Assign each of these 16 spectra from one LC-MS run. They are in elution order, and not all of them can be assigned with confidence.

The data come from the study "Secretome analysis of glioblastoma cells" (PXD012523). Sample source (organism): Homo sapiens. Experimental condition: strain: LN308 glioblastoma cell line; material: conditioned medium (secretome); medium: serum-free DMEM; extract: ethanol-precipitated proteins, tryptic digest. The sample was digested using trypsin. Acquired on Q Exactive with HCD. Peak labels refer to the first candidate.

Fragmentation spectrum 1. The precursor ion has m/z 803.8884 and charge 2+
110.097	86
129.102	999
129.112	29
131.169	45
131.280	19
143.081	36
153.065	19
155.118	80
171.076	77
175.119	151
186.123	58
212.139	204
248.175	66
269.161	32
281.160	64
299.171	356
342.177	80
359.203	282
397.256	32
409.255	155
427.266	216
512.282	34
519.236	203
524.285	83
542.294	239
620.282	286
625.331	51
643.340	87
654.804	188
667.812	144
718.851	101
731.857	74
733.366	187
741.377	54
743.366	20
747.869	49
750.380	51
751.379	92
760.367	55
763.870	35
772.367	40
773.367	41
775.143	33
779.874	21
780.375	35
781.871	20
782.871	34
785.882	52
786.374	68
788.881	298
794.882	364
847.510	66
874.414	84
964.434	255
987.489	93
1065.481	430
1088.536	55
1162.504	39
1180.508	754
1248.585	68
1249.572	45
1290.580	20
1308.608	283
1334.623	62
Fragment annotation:
175.119: y1
359.203: y3
519.236: y4
620.282: y5
733.366: y6
964.434: y8
1065.481: y9
1180.508: y10
1308.608: y11
654.804: y11²⁺
718.851: y12²⁺
171.076: b2
299.171: b3
427.266: b4
542.294: b5
643.340: b6
874.414: b8
987.489: b9
1088.536: b10
342.177: y3-NH3
1162.504: y10-H2O
153.065: b2-H2O
281.160: b3-H2O
409.255: b4-H2O
524.285: b5-H2O
625.331: b6-H2O
143.081: a2
794.882: precursor-H2O²⁺
186.123: int GK
Possible identities:
1) [+26.0157]-SGKKDTC[+57.0215]ALTC[+57.0215]PSR - 0.75

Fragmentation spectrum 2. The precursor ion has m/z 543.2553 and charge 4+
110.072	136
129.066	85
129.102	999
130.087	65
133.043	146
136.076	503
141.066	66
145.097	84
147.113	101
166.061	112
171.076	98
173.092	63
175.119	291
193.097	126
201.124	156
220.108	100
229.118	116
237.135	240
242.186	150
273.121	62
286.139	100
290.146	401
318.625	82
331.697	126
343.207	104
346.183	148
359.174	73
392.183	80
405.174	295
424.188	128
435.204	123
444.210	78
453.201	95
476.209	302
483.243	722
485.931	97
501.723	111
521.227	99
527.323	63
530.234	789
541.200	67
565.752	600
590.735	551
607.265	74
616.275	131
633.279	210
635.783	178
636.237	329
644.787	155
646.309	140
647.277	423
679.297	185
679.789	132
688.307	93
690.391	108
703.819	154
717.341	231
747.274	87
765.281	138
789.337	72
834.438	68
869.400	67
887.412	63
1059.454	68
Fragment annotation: no ion series assigned
Possible identities: no reliable match

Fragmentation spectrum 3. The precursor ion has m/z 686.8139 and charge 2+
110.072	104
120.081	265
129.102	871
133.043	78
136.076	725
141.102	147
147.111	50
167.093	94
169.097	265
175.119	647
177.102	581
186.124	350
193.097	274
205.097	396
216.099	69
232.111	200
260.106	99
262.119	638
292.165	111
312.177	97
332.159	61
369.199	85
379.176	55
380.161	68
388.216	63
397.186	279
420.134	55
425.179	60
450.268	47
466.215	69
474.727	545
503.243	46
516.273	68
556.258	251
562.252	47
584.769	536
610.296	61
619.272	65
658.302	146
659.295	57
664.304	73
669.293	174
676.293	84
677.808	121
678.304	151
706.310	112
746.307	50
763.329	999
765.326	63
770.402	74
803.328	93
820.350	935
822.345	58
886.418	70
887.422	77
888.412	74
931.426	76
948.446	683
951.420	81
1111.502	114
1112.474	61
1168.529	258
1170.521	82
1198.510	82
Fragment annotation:
175.119: y1
369.199: y2
676.293: y4
763.329: y5
820.350: y6
948.446: y7
474.727: y7²⁺
1111.502: y8
556.258: y8²⁺
1168.529: y9
584.769: y9²⁺
658.302: y10²⁺
205.097: b2
262.119: b3
425.179: b4
610.296: b6
1198.510: b10
746.307: y5-NH3
803.328: y6-NH3
931.426: y7-NH3
466.215: y7-NH3²⁺
177.102: a2
397.186: a4
1170.521: a10
677.808: precursor-H2O²⁺
678.304: precursor-NH3²⁺
186.124: int KG
292.165: int YK
110.072: imm(H)
120.081: imm(F)
133.043: imm(C(cam))
136.076: imm(Y)
Possible identities:
1) GFGYKGSC[+57.0215]FH[+57.0215]R - 0.70

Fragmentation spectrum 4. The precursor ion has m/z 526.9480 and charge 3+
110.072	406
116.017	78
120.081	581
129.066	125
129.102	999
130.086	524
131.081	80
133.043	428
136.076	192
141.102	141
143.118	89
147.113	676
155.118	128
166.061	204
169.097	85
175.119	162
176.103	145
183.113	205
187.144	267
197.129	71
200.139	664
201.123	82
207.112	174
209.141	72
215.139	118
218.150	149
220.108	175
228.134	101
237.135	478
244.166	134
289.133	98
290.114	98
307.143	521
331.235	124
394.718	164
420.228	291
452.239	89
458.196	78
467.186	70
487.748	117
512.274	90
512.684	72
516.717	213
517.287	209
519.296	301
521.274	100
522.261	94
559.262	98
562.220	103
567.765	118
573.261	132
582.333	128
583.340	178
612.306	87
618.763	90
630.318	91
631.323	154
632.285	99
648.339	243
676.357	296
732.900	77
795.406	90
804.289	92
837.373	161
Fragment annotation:
147.113: y1
307.143: y2
420.228: y3
519.296: y4
648.339: y5
795.406: y6
612.306: y9²⁺
676.357: y10²⁺
732.900: y11²⁺
228.134: b2
129.102: y1-H2O
130.086: y1-NH3
289.133: y2-H2O
290.114: y2-NH3
522.261: b8-NH3²⁺
200.139: a2
521.274: precursor-NH3³⁺
120.081: imm(F)
133.043: imm(C(cam))
Possible identities:
1) NLKK[+57.0215]ENFEVLC[+57.0215]K - 0.45
2) NLKKE[+57.0215]NFEVLC[+57.0215]K - 0.20
3) NLK[+57.0215]KENFEVLC[+57.0215]K - 0.05

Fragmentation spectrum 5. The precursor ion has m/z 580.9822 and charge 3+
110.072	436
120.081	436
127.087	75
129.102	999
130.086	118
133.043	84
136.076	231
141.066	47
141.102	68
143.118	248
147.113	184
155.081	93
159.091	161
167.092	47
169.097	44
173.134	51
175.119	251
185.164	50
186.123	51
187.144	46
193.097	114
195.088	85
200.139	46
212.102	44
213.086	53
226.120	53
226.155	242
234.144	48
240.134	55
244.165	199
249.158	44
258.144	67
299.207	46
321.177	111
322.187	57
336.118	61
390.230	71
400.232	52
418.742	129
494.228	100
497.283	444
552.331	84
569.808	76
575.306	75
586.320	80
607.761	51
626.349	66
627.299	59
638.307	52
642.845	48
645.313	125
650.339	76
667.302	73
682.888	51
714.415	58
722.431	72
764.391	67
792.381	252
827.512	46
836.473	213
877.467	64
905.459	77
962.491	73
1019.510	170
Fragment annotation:
175.119: y1
400.232: y3
497.283: y4
722.431: y6
390.230: y7²⁺
836.473: y8
418.742: y8²⁺
645.313: b5
792.381: b6
905.459: b7
962.491: b8
1019.510: b9
627.299: b5-H2O
764.391: a6
877.467: a7
575.306: precursor-NH3³⁺
212.102: int GGP
120.081: imm(F)
133.043: imm(C(cam))
Possible identities:
1) [+57.0215]-RLC[+57.0215]GTFLGGPKPPQR - 0.45

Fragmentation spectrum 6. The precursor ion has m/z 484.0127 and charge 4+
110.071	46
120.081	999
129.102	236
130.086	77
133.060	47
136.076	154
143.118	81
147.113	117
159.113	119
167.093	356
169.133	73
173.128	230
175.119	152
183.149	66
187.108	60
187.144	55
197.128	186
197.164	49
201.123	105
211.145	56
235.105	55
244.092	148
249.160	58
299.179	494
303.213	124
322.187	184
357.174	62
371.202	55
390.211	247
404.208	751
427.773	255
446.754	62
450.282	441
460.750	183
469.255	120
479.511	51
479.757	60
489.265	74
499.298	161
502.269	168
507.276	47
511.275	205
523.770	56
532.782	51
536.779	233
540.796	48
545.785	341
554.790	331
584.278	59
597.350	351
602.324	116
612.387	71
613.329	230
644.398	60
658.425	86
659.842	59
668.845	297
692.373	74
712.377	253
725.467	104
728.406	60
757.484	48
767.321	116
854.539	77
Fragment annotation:
147.113: y1
303.213: y2
450.282: y3
597.350: y4
299.179: y4²⁺
712.377: y5
507.276: y8²⁺
371.202: b3
613.329: b5
404.208: b6²⁺
460.750: b7²⁺
511.275: b8²⁺
554.790: b9²⁺
668.845: b11²⁺
129.102: y1-H2O
130.086: y1-NH3
120.081: b2-NH3²⁺
502.269: b8-H2O²⁺
545.785: b9-H2O²⁺
602.324: b10-H2O²⁺
659.842: b11-H2O²⁺
479.511: precursor-H2O⁴⁺
479.757: precursor-NH3⁴⁺
173.128: int SL-CO
201.123: int SL
110.071: imm(H)
Possible identities:
1) VRDIEH[+57.0215]LTSLDFFRK - 0.75

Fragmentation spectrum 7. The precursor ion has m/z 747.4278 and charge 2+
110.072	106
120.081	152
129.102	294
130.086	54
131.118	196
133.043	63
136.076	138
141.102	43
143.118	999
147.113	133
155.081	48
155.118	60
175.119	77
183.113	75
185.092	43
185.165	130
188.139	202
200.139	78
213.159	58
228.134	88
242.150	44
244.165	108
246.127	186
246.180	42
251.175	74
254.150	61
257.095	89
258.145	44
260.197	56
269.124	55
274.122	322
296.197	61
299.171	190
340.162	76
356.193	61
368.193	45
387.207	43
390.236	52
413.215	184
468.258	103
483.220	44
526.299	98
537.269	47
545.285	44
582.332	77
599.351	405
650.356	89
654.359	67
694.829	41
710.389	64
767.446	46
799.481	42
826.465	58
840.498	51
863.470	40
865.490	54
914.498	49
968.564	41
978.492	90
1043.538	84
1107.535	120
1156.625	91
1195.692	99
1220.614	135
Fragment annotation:
260.197: y2
599.351: y6
840.498: y8
968.564: y9
1195.692: y11
299.171: b2
413.215: b3
526.299: b4
654.359: b5
767.446: b6
582.332: y6-NH3
710.389: y7-NH3
143.118: a1
269.124: int PGN
340.162: int PGNA
356.193: int QNL
468.258: int PGNAK
Possible identities:
1) [+57.0215]-LQNLQLQPGNAKL - 0.70

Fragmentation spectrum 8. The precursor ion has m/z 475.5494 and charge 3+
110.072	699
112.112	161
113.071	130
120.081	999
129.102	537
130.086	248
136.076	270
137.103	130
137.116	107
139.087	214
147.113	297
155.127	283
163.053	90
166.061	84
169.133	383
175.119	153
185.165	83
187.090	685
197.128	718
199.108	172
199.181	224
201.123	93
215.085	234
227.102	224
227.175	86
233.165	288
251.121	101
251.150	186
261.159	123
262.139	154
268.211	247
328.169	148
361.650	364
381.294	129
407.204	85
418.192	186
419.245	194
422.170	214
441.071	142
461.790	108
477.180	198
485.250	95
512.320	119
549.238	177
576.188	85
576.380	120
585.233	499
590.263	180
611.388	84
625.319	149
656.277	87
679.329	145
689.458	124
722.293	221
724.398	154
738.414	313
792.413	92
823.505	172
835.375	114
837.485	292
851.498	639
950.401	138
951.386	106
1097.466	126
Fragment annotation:
147.113: y1
262.139: y2
422.170: y3
585.233: y4
722.293: y5
361.650: y5²⁺
835.375: y6
418.192: y6²⁺
950.401: y7
1097.466: y8
549.238: y8²⁺
197.128: b2
328.169: b3
590.263: b5
129.102: y1-H2O
130.086: y1-NH3
112.112: a1
169.133: a2
251.150: int LH
576.188: int HYC[+57.0215]D
110.072: imm(H)
120.081: imm(F)
136.076: imm(Y)
Possible identities:
1) [+26.0157]-LGMFDLHYC[+57.0215]DK - 0.80

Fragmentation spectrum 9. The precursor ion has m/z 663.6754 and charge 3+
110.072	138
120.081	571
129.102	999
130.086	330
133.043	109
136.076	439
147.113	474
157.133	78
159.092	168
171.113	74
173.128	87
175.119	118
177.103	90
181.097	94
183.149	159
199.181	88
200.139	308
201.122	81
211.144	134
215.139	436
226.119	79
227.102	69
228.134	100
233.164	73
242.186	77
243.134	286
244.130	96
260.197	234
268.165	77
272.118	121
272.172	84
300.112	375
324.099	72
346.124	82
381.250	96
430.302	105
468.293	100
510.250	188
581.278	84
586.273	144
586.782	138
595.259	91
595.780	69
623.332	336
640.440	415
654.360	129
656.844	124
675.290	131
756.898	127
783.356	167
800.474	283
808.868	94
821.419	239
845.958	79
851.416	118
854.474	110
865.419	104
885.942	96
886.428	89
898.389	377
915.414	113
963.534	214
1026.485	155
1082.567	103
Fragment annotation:
147.113: y1
260.197: y2
430.302: y4
640.440: y6
800.474: y7
963.534: y8
300.112: b2
510.250: b4
623.332: b5
783.356: b6
898.389: b7
1026.485: b8
675.290: b10²⁺
808.868: b13²⁺
865.419: b14²⁺
129.102: y1-H2O
130.086: y1-NH3
242.186: y2-H2O
586.273: b9-H2O²⁺
272.118: a2
171.113: int LG
183.149: int PI-CO
211.144: int PI
244.130: int DK
268.165: int PLG
324.099: int YC[+57.0215]
381.250: int PLGL
133.043: imm(C(cam))
136.076: imm(Y)
Possible identities:
1) C[+39.9949]RPIIC[+57.0215]DKYC[+57.0215]PLGLLK - 0.75

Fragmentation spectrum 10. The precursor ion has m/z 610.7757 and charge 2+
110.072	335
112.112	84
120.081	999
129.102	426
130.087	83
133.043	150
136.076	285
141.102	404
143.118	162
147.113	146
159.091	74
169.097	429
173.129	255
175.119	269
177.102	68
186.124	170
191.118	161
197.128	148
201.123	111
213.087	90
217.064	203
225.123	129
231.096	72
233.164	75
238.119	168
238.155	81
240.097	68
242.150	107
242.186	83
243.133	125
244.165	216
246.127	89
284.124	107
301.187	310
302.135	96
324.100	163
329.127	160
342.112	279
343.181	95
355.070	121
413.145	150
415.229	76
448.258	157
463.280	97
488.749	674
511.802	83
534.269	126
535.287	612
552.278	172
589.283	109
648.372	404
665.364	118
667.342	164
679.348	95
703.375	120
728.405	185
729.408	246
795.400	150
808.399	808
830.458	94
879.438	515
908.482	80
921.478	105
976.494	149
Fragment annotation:
147.113: y1
244.165: y2
301.187: y3
448.258: y4
535.287: y5
648.372: y6
808.399: y7
879.438: y8
976.494: y9
488.749: y9²⁺
342.112: b3
413.145: b4
129.102: y1-H2O
130.087: y1-NH3
324.100: b3-H2O
217.064: a2
141.102: int PA-CO
169.097: int PA
173.129: int IS-CO
201.123: int IS
329.127: int PAC[+57.0215]
120.081: imm(F)
133.043: imm(C(cam))
Possible identities:
1) C[+39.9949]TPAC[+57.0215]ISFGPK - 0.75

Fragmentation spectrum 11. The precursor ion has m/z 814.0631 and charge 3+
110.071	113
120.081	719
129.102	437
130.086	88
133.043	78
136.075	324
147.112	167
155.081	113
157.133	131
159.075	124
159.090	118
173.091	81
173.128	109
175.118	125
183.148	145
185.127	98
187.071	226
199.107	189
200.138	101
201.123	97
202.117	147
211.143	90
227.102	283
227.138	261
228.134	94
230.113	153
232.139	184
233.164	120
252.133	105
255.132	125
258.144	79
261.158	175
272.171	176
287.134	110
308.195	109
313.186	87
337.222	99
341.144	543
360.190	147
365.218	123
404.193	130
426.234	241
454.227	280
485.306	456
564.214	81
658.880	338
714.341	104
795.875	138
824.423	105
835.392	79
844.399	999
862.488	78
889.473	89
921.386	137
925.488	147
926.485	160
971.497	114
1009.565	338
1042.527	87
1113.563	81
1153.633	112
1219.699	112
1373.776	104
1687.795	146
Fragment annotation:
147.112: y1
795.875: y14²⁺
1687.795: y15
844.399: y15²⁺
714.341: y19³⁺
187.071: b2
129.102: y1-H2O
130.086: y1-NH3
835.392: y15-H2O²⁺
159.075: a2
308.195: int LPP
341.144: int PEN
454.227: int IPEN
120.081: imm(F)
133.043: imm(C(cam))
Possible identities:
1) DAIPENLPPLTADFAEDKD[-18.0106]VC[+57.0215]K - 0.10
2) DAIPENLPPLTAD[-18.0106]FAEDKDVC[+57.0215]K - 0.10
3) DAIPENLPPLTADFAED[-18.0106]KDVC[+57.0215]K - 0.10

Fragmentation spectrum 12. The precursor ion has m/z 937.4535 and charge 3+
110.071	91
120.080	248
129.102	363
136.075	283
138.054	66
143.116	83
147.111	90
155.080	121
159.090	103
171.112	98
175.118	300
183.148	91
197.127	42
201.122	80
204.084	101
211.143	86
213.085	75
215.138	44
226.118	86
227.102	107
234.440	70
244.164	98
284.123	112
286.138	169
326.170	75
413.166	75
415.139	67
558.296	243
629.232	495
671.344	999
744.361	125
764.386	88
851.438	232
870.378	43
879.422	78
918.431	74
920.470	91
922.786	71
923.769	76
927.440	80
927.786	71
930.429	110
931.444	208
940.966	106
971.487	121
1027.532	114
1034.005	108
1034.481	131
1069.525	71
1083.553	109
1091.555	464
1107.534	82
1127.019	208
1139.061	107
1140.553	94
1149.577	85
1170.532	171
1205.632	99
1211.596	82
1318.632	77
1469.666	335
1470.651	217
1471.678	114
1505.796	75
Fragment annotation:
175.118: y1
558.296: y5
744.361: y7
930.429: y9
671.344: y13²⁺
764.386: y15²⁺
920.470: y18²⁺
1027.532: y20²⁺
1091.555: y21²⁺
851.438: y24³⁺
415.139: b3
629.232: b5
870.378: b7
1170.532: b10
1469.666: b13
940.966: b17²⁺
1034.005: b19²⁺
1127.019: b21²⁺
1318.632: b25²⁺
1140.553: y11-NH3
1211.596: y12-NH3
931.444: precursor-H2O³⁺
197.127: int LT-H2O
215.138: int LT
226.118: int PQ
Possible identities:
1) C[+39.9949]DRVDQLTAQLADLAARGEGESPQAR - 0.40

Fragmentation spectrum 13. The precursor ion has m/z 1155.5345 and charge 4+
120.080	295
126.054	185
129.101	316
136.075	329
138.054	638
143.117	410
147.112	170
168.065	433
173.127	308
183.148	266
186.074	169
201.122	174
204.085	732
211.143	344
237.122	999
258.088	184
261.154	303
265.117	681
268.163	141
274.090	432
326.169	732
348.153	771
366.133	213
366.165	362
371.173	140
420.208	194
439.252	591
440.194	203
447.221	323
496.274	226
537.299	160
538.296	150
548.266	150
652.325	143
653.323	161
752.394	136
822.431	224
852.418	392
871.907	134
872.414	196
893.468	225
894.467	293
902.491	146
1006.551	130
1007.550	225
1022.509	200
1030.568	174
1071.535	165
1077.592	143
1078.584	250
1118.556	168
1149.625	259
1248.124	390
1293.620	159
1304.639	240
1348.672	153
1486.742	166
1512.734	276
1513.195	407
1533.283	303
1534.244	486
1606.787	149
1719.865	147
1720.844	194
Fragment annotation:
147.112: y1
420.208: y4
548.266: y5
902.491: y8
1118.556: y10
1304.639: y11
1293.620: y22²⁺
265.117: b2
366.165: b3
129.101: y1-H2O
348.153: b3-H2O
447.221: b4-H2O
237.122: a2
371.173: int IPC[+57.0215]
120.080: imm(F)
136.075: imm(Y)
Possible identities:
1) TYTVGC[+57.0215]EEC[+57.0215]TVFP[+15.9949]C[+57.0215]LSIPC[+57.0215]KLQSGTHC[+57.0215]LWTDQLLQGSEK - 0.35

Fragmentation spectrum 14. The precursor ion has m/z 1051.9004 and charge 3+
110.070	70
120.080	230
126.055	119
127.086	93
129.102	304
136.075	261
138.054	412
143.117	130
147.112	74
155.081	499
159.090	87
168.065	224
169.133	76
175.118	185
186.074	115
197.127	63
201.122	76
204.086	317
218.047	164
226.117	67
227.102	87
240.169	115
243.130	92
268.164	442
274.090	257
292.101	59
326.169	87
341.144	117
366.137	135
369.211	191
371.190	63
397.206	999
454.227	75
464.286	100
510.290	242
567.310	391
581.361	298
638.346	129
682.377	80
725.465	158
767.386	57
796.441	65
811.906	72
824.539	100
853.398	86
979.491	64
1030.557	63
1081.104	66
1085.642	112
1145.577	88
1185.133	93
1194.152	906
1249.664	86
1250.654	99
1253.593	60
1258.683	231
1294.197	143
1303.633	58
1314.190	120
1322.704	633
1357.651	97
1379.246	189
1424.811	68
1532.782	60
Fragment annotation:
175.118: y1
581.361: y4
682.377: y12²⁺
1081.104: y20²⁺
1194.152: y22²⁺
1258.683: y23²⁺
1294.197: y24²⁺
1322.704: y25²⁺
1379.246: y26²⁺
155.081: b2
268.164: b3
397.206: b4
510.290: b5
567.310: b6
638.346: b7
767.386: b8
1185.133: y22-H2O²⁺
1249.664: y23-H2O²⁺
1314.190: y25-NH3²⁺
127.086: a2
240.169: a3
369.211: a4
201.122: int IS
227.102: int EP
371.190: int ELGA
110.070: imm(H)
Possible identities:
1) [+26.0157]-AGLELGAEPETIVNSGLISPEGLAIDHIRR - 0.40

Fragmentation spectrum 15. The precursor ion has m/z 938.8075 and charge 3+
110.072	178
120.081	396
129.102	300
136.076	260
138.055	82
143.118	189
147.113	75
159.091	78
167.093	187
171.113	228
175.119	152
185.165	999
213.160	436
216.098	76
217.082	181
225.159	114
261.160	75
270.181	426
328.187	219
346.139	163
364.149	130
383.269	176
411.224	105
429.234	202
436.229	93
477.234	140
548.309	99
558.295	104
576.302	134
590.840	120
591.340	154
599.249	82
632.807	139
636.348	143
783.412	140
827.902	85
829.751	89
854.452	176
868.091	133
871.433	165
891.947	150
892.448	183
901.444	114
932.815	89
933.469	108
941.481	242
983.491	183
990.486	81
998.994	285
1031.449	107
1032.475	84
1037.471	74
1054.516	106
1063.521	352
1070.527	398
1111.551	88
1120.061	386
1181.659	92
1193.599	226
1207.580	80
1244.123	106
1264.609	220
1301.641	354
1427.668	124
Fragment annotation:
175.119: y1
436.229: y3
636.348: y5
783.412: y6
854.452: y7
983.491: y8
1070.527: y9
1264.609: y10
632.807: y10²⁺
1427.668: y11
827.902: y13²⁺
891.947: y14²⁺
941.481: y15²⁺
998.994: y16²⁺
1063.521: y17²⁺
1120.061: y18²⁺
1193.599: y19²⁺
1244.123: y20²⁺
829.751: y20³⁺
1301.641: y21²⁺
868.091: y21³⁺
213.160: b2
328.187: b3
429.234: b4
576.302: b5
990.486: y16-NH3²⁺
1054.516: y17-H2O²⁺
1111.551: y18-NH3²⁺
411.224: b4-H2O
558.295: b5-H2O
185.165: a2
548.309: a5
217.082: int DT
261.160: int FL
346.139: int DTF-H2O
364.149: int DTF
477.234: int DTFL
110.072: imm(H)
120.081: imm(F)
136.076: imm(Y)
892.448: y14²⁺+i
Possible identities:
1) LVDTFLEDVKNLYH[+57.0215]SEAFSINFR - 0.90
Precursor error: -0.6 ppm | Share of listed intensity explained: 73%

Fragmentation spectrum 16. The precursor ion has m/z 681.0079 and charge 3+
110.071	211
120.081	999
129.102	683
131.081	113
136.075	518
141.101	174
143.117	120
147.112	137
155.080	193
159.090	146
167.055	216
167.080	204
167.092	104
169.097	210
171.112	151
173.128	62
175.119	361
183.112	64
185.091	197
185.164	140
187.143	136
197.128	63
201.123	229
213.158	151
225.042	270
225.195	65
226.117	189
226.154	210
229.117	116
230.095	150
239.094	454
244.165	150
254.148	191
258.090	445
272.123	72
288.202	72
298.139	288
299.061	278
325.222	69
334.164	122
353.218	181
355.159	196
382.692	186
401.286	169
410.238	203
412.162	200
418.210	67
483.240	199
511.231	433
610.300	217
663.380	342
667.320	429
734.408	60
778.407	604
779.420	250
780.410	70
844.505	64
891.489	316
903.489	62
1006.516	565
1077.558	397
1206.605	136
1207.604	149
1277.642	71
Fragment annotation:
175.119: y1
288.202: y2
401.286: y3
663.380: y5
778.407: y6
891.489: y7
1006.516: y8
1077.558: y9
1206.605: y10
1277.642: y11
258.090: b2
412.162: b4
511.231: b5
610.300: b6
667.320: b7
230.095: a2
483.240: a5
141.101: int AP-CO
155.080: int PG
169.097: int AP
201.123: int DI-CO
226.117: int APG
229.117: int DI
254.148: int PGV
272.123: int AEA
298.139: int PAE
353.218: int PGVV
355.159: int GPAE
410.238: int PGVVG
120.081: imm(F)
1207.604: y10+i
Possible identities:
1) [+26.0157]-C[+57.0215]APGVVGPAEADIDFDIIR - 0.85
Precursor error: +1.6 ppm | Share of listed intensity explained: 59%